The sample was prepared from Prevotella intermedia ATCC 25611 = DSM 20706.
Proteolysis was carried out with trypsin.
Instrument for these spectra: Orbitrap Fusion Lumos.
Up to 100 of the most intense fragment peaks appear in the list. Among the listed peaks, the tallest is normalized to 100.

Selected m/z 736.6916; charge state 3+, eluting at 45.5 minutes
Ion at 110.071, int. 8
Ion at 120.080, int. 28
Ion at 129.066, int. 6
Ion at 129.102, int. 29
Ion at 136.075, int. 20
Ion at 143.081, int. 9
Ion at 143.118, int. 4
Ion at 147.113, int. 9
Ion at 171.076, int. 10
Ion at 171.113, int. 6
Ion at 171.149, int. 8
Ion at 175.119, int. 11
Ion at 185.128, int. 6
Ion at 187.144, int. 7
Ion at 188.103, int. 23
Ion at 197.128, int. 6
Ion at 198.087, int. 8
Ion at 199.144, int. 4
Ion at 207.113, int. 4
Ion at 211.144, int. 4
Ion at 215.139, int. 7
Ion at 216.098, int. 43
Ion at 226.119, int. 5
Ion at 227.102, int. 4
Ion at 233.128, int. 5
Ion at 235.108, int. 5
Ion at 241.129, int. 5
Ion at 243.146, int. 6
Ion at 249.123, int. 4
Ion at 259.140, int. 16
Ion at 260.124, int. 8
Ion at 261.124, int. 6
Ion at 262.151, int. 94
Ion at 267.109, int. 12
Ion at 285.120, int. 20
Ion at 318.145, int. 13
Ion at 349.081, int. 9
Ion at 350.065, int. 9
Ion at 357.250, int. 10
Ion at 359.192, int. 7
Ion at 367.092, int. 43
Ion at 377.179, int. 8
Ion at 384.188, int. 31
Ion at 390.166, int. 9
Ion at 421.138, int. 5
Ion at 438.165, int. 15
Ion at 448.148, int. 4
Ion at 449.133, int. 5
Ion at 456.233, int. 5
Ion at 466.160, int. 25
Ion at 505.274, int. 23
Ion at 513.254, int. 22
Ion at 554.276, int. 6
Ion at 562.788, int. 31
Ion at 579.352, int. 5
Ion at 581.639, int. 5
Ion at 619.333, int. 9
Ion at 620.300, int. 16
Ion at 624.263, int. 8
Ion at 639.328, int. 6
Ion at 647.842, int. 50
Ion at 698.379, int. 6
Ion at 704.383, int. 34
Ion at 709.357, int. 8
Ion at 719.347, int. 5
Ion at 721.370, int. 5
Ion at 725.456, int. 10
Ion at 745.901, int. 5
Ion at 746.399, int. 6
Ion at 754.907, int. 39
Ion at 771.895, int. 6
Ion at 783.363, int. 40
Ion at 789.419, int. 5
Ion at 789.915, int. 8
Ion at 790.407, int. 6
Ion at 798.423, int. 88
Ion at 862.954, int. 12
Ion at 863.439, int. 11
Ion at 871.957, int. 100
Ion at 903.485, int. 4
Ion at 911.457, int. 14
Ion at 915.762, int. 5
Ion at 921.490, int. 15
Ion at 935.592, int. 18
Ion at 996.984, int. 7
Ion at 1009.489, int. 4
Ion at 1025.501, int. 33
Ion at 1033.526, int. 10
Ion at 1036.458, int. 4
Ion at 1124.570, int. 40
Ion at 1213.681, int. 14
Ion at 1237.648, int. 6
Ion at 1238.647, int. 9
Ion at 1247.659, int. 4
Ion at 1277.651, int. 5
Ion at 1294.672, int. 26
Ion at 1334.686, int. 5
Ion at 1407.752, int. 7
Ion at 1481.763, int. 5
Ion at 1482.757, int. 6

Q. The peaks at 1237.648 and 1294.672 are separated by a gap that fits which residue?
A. A gap of 57.024 fits glycine (G), residue mass 57.021.

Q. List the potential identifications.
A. NTC(+47.98)VFSTLGIVNKYDKDSR (strong)

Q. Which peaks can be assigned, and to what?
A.
- 120.08: imm(F)
- 136.08: imm(Y)
- 143.12: int(LG-28)
- 171.11: int(LG)
- 175.12: y(1)
- 187.14: int(TL-28)
- 188.10: a(2)
- 197.13: int(TL-18)
- 198.09: b(2)-18
- 207.11: int(FS-28)
- 215.14: int(TL)
- 216.10: b(2)
- 235.11: int(FS)
- 243.15: int(NK)
- 262.15: y(2)
- 349.08: b(3)-18
- 350.07: b(3)-17
- 359.19: int(STLG)
- 367.09: b(3)
- 377.18: y(3)
- 438.17: a(4)
- 448.15: b(4)-18
- 449.13: b(4)-17
- 456.23: y(7)^2+
- 466.16: b(4)
- 505.27: y(4)
- 513.25: y(8)^2+
- 554.28: y(9)-17^2+
- 562.79: y(9)^2+
- 619.33: y(10)^2+
- 620.30: y(5)
- 639.33: y(11)-17^2+
- 647.84: y(11)^2+
- 704.38: y(12)^2+
- 745.90: y(13)-18^2+
- 746.40: y(13)-17^2+
- 754.91: y(13)^2+
- 783.36: y(6)
- 789.42: y(14)-18^2+
- 789.92: y(14)-17^2+
- 798.42: y(14)^2+
- 862.95: y(15)-18^2+
- 863.44: y(15)-17^2+
- 871.96: y(15)^2+
- 911.46: y(7)
- 921.49: y(16)^2+
- 996.98: y(17)^2+
- 1025.50: y(8)
- 1124.57: y(9)
- 1237.65: y(10)
- 1277.65: y(11)-17
- 1294.67: y(11)
- 1407.75: y(12)

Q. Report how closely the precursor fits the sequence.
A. A theoretical m/z of 736.6916 puts the error at +0.1 ppm.

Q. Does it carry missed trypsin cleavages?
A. 2 found, after K13 and K16.

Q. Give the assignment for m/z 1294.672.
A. m/z 1294.672 represents y(11), namely the last 11 residues (GIVNKYDKDSR), charge 1+.

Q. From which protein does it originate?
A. Hemin-binding protein (PIOMA14_I_1548, A0A0S3UKL2), residues 438 to 456; number of other genes with the same peptide: 8.